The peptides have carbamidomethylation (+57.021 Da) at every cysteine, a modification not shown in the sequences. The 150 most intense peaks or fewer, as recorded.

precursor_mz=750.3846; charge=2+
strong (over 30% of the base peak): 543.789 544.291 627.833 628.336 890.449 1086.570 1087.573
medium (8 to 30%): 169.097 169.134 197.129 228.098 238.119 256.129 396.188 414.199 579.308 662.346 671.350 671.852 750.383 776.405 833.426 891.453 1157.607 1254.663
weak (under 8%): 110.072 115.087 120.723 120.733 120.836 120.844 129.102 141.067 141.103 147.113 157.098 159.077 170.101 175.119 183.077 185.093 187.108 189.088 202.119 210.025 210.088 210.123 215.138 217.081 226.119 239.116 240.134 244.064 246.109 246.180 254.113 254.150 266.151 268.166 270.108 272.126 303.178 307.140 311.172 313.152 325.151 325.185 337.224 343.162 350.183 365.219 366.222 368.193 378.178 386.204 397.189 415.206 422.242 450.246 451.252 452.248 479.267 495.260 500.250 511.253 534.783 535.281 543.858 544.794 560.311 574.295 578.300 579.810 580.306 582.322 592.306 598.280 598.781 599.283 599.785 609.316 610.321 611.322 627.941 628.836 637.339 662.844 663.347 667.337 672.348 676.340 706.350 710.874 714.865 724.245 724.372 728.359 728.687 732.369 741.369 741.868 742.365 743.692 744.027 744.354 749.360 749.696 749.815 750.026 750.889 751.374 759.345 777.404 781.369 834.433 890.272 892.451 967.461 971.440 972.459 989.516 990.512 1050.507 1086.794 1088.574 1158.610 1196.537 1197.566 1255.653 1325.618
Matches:
  ASSPAPVGGPTQFQR | almost certain
PTMs: none | Calculated mass: 1498.7528 Da | Mass error: +1.2 ppm | Intensity explained: 85% | Backbone bonds with an ion: 13 of 14 | Species: Pristionchus pacificus
Peak labels:
129.102 internal-VG-CO
141.067 b2-H2O
141.103 internal-PA-CO
157.098 internal-VG
159.077 b2
169.097 internal-PA
169.134 internal-PV-CO
170.101 internal-PA isotope
175.119 y1
185.093 internal-SP
197.129 internal-PV
228.098 b3-H2O
238.119 internal-SPA-H2O
246.109 b3
254.113 internal-SSP-H2O
254.150 internal-PVG
256.129 internal-SPA
266.151 internal-PAP
268.166 internal-APV
272.126 internal-SSP
303.178 y2
311.172 internal-PVGG
313.152 internal-GGPT
325.151 b4-H2O
325.185 internal-APVG
343.162 b4
365.219 internal-PAPV
366.222 internal-PAPV isotope
386.204 a5
396.188 b5-H2O
397.189 b5-H2O isotope
414.199 b5
415.206 b5 isotope
422.242 internal-PAPVG
450.246 y3
451.252 y3 isotope
495.260 y9^2
511.253 b6
534.783 y10-H2O^2
535.281 y10-NH3^2
543.789 y10^2
544.291 y10^2 isotope
544.794 y10^2 2nd isotope
578.300 y4
579.308 y11^2
579.810 y11^2 isotope
580.306 y11^2 2nd isotope
582.322 a7
592.306 b7-H2O
610.321 b7
611.322 b7 isotope
627.833 y12^2
628.336 y12^2 isotope
628.836 y12^2 2nd isotope
662.346 y13-H2O^2
662.844 y13-H2O^2 isotope
663.347 y13-H2O^2 2nd isotope
667.337 b8
671.350 y13^2
671.852 y13^2 isotope
672.348 y13^2 2nd isotope
706.350 b9-H2O
714.865 y14^2
741.868 prec-NH3^2
742.365 prec-NH3^2 isotope
750.383 prec^2
750.889 prec^2 isotope
776.405 y6
777.404 y6 isotope
833.426 y7
834.433 y7 isotope
890.449 y8
891.453 y8 isotope
892.451 y8 2nd isotope
989.516 y9
990.512 y9 isotope
1086.570 y10
1087.573 y10 isotope
1088.574 y10 2nd isotope
1157.607 y11
1158.610 y11 isotope
1254.663 y12

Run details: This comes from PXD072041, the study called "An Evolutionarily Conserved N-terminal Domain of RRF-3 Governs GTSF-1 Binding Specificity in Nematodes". The study covers Caenorhabditis briggsae and Pristionchus pacificus. Sample details: material: whole animals (gravid adults); genotype: wild type; treatment: IgG control (rabbit IgG); time: adult; extract: immunoprecipitation. Proteolysis was carried out with trypsin. Acquired on Q Exactive Plus with HCD.